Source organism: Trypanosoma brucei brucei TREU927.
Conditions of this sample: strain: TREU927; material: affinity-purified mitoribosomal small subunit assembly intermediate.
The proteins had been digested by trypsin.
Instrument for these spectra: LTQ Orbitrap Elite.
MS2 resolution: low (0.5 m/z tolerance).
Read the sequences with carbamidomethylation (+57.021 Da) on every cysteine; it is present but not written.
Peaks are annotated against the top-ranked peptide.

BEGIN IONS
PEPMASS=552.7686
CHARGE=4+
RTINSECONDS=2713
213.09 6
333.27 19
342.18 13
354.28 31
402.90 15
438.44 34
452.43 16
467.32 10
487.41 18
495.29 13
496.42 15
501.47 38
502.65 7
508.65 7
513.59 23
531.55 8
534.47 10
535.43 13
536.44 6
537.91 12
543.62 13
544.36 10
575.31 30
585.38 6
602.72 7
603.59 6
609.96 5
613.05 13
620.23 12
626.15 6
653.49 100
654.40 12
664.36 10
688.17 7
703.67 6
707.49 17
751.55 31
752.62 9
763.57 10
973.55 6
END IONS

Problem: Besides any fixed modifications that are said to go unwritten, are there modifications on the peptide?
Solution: No.

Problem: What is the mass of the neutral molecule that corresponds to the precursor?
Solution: Computed: 2207.045 Da. Method: (m/z − 1.00728) × 4.

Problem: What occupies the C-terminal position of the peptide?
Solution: The residue is lysine (K).

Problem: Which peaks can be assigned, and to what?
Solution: {"333.27": "y2", "496.42": "y8(2+)", "602.72": "y10(2+)", "653.49": "y11(2+)", "751.55": "y13(2+)", "501.47": "y13(3+)", "495.29": "b4", "707.49": "b6", "402.90": "b7(2+)", "452.43": "b8(2+)", "626.15": "b17(3+)", "467.32": "a4", "354.28": "a3 or b6(2+)"}

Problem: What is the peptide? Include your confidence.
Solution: FPHIPDPVTNVYHGDADWK
Conf.: 99%
Competing matches: nothing close